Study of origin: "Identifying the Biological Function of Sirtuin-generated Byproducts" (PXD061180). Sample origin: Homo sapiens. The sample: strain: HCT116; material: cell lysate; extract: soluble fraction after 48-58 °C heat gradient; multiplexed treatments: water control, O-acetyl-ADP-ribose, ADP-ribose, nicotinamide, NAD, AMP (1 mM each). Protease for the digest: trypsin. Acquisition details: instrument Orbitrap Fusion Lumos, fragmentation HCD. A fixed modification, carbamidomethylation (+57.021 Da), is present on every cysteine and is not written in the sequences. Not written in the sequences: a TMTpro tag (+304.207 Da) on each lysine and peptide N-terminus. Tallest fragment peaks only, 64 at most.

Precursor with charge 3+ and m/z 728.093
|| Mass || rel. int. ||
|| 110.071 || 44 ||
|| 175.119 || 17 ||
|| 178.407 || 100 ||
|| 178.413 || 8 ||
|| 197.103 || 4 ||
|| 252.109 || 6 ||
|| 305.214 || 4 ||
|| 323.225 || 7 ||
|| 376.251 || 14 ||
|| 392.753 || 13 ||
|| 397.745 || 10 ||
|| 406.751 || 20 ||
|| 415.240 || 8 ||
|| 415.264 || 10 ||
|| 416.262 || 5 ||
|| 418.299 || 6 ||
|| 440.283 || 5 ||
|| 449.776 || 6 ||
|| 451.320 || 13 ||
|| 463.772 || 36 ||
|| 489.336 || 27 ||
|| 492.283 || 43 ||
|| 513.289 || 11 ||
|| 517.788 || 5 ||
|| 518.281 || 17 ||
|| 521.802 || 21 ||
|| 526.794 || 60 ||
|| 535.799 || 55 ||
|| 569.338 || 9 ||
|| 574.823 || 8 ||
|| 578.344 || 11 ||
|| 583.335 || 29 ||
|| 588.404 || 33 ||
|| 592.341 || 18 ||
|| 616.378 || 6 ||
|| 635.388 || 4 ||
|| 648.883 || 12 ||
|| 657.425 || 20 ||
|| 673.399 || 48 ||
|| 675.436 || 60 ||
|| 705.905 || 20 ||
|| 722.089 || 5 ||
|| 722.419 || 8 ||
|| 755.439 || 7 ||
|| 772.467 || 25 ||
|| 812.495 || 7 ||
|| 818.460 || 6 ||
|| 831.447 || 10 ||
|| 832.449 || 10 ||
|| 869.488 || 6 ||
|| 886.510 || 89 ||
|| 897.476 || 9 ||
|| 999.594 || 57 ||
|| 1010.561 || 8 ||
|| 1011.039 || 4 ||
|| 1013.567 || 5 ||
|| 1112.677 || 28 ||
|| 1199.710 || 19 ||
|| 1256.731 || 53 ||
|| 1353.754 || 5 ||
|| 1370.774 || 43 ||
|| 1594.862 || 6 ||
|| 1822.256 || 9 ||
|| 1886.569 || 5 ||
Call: ALVSHNGSLINVGSLLQR (99%)
Share of listed intensity explained: 75% | Bonds covered: 15 of 17 | Protein match: Cell cycle and apoptosis regulator protein 2 (CCAR2, Q8N163) | Residues: 801-818 | Taxon: Homo sapiens | Neutral mass: 2181.257 Da
Assigned peaks:
ion	m/z
imm. H	110.071
y1	175.119
internal HN	252.109
tag ion	305.214
b1	376.251
b5-H2O(2+)	397.745
b5(2+)	406.751
y3	416.262
b6(2+)	463.772
b2	489.336
b7(2+)	492.283
b8-H2O(2+)	526.794
b8(2+)	535.799
b9-H2O(2+)	583.335
b3	588.404
b9(2+)	592.341
y5	616.378
b10(2+)	648.883
b4-H2O	657.425
y6	673.399
b4	675.436
b11(2+)	705.905
precursor-H2O(3+)	722.089
precursor-NH3(3+)	722.419
b12(2+)	755.439
y7	772.467
b5	812.495
b14-H2O(2+)	818.460
y8-NH3	869.488
y8	886.510
y9	999.594
y10	1112.677
y11	1199.710
y12	1256.731
y13-NH3	1353.754
y13	1370.774
y15	1594.862